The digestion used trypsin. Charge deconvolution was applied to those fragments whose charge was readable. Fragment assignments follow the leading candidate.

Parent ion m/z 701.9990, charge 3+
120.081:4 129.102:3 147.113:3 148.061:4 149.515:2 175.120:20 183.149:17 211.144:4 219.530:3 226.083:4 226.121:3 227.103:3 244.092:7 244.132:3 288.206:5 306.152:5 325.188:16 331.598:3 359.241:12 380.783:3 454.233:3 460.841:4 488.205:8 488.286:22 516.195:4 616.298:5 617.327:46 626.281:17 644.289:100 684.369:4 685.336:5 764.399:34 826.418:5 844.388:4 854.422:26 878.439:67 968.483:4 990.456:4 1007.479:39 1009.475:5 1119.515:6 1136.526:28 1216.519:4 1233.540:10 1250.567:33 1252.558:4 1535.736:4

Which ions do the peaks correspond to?
644.289 -> b6+, 878.439 -> y7+, 617.327 -> y5+, 1007.479 -> y8+, 764.399 -> y6+, 1250.567 -> y10+, 1136.526 -> y9+, 854.422 -> b8+, 488.286 -> y4+, 175.120 -> y1+, 626.281 -> b6-H2O+, 183.149 -> int. PI-CO, 325.188 -> int. PIN, 359.241 -> y3+, 1233.540 -> y10-NH3+, 488.205 -> b4+, 244.092 -> int. NE, 1119.515 -> y9-NH3+, 288.206 -> y2+, 616.298 -> a6+, 990.456 -> y8-NH3+, 120.081 -> imm. F, 968.483 -> b9+, 226.083 -> int. NE-H2O, 211.144 -> int. PI, 454.233 -> int. PINE, 244.132 -> b2+, 226.121 -> b2-H2O+, 227.103 -> b2-NH3+

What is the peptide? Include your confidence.
KDEN[+0.9840]GVPINEENFEEAIR (0.95)

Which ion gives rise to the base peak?
mz=644.289; ion=b6+; description=the first 6 residues (KDENGV), charge 1+

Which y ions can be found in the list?
y1, y2, y3, y4, y5, y6, y7, y8, y9 and y10.